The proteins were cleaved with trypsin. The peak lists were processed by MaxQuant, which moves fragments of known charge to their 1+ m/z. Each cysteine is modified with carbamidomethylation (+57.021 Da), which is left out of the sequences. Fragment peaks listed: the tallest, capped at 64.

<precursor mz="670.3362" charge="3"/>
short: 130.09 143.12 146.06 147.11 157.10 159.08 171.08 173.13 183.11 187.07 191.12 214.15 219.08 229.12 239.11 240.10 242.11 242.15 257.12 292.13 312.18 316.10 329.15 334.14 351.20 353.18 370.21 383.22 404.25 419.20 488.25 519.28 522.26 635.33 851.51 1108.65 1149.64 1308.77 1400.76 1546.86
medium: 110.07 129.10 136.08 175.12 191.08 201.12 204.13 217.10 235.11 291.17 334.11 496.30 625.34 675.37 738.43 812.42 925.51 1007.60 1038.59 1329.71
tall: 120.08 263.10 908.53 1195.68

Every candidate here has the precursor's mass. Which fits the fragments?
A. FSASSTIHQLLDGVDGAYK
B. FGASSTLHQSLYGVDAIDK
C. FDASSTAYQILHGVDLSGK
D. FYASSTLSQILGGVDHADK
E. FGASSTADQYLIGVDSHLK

Choose C, FDASSTAYQILHGVDLSGK.

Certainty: 99%
Fragment annotation:
imm H	110.07
imm F	120.08
y1-H2O	129.10
y1-NH3	130.09
imm Y	136.08
y1	147.11
internal GV	157.10
internal AS	159.08
internal LS-CO	173.13
internal LS-H2O	183.11
internal DA	187.07
internal LS	201.12
y2	204.13
internal QI-CO	214.15
internal DL	229.12
a2	235.11
internal QI	242.15
b2	263.10
y3	291.17
internal YQ	292.13
b3	334.14
y4	404.25
y5	519.28
y7	675.37
y8	812.42
y9	925.51
y10	1038.59
y11-NH3	1149.64
y12	1329.71
y13	1400.76